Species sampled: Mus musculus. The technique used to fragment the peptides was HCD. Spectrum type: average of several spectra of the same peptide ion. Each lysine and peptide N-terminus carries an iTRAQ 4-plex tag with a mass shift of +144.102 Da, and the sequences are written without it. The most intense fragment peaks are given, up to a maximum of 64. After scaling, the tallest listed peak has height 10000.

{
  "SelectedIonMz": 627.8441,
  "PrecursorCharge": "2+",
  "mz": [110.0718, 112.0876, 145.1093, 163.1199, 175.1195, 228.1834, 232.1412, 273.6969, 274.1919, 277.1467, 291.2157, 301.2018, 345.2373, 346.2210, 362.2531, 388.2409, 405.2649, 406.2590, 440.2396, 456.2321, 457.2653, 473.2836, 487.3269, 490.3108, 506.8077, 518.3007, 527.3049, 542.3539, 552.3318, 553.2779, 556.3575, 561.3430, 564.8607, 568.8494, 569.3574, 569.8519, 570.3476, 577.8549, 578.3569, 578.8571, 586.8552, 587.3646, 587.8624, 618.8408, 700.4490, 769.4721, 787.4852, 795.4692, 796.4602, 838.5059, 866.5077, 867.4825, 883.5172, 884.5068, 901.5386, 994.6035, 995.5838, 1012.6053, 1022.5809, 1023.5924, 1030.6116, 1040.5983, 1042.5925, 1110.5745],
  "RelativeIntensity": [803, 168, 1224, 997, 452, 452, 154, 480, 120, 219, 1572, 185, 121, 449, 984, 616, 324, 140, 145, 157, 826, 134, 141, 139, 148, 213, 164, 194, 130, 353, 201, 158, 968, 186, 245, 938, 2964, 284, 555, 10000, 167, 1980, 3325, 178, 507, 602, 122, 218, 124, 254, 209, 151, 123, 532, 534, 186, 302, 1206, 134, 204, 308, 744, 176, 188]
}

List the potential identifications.
SRS[+79.9663]LPQAK
Chance of being right: 0.98

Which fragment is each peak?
[(112.0876, "Imm-R-NH3"), (145.1093, "cleaved tag"), (232.1412, "b1"), (274.1919, "y1-NH3"), (291.2157, "y1"), (362.2531, "y2"), (388.2409, "b2"), (457.2653, "b3-H3PO4"), (473.2836, "y3-NH3"), (490.3108, "y3"), (569.3574, "y4-H2O"), (570.3476, "b4-H3PO4"), (578.8571, "prec-H3PO4++"), (587.3646, "y4"), (618.8408, "prec-H2O++"), (700.4490, "y5"), (769.4721, "y6-H3PO4")]